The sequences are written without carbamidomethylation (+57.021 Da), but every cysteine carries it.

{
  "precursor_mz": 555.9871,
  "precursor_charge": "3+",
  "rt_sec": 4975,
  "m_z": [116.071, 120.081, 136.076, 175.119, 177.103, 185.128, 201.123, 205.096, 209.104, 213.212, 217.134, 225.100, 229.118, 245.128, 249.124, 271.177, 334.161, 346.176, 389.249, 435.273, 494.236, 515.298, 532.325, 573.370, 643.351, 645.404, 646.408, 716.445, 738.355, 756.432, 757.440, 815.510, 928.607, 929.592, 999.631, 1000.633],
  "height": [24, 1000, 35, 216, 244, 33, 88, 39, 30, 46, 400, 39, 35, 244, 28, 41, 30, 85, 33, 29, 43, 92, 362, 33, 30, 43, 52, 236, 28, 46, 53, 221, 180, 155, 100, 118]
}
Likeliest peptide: PFTPSHALVALPFIR
Probability correct: 99%
Modifications: none
Precursor error: -0.5 ppm
Matched intensity: 79%
Bond coverage: 10 of 14
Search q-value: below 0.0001
Explained peaks: 120.081 immonium F; 217.134 a(2); 532.325 y(4); 245.128 b(2); 716.445 y(6); 815.510 y(7); 175.119 y(1); 928.607 y(8); 1000.633 y(9) 13C; 999.631 y(9); 515.298 y(4)-NH3; 346.176 b(3); 645.404 y(5); 271.177 y(2)-NH3; 225.100 int SH; 185.128 int AL; 209.104 int HA; 334.161 b(6)²⁺; 435.273 y(3); 249.124 int FT; 738.355 b(7)

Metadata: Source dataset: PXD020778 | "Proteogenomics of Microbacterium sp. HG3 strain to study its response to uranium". This one is from Microbacterium sp. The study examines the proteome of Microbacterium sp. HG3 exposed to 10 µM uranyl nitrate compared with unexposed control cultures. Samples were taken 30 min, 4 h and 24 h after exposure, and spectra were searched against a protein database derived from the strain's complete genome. The proteins had been digested by trypsin. MS/MS acquired on Q Exactive HF.